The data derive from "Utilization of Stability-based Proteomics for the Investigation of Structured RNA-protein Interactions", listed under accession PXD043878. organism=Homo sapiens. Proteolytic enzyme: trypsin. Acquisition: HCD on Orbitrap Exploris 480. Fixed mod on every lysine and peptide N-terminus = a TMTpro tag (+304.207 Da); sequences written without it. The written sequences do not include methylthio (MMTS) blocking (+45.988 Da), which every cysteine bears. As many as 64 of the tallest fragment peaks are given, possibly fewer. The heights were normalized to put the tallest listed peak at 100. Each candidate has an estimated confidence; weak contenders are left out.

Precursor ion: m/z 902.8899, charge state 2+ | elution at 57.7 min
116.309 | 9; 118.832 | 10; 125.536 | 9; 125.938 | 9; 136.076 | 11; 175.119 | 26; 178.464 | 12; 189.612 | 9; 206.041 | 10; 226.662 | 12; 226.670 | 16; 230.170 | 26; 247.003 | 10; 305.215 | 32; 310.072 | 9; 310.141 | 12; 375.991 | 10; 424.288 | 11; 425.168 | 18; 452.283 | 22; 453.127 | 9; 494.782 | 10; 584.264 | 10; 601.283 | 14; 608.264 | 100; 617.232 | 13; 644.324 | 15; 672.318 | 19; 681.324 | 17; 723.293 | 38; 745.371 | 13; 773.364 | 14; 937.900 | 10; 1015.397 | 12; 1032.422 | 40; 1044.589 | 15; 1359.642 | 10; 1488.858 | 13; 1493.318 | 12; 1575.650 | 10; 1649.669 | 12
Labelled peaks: 175.119 y(1); 305.215 intact tag; 310.141 internal PPD; 424.288 a(1); 425.168 internal PPDD; 452.283 b(1); 601.283 b(2); 608.264 y(5); 644.324 a(3); 672.318 b(3); 723.293 y(6); 745.371 a(4); 773.364 b(4); 1015.397 y(9)-17; 1032.422 y(9)
ID: FCATPPDDGNLCR - near certain, 99%
Molecular formula: C68[13C]7H118N18[15N]2O23S4
Mass error: -4.7 ppm
Backbone bonds with an ion: 7 of 12
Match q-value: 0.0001
Protein match: Sorbitol dehydrogenase (SORD, Q00796)
Protein positions: 119-131
Protein's organism: Homo sapiens
Specificity: one end was not made by the enzyme
Residues the ladder does not order: P5-D7, G9-C12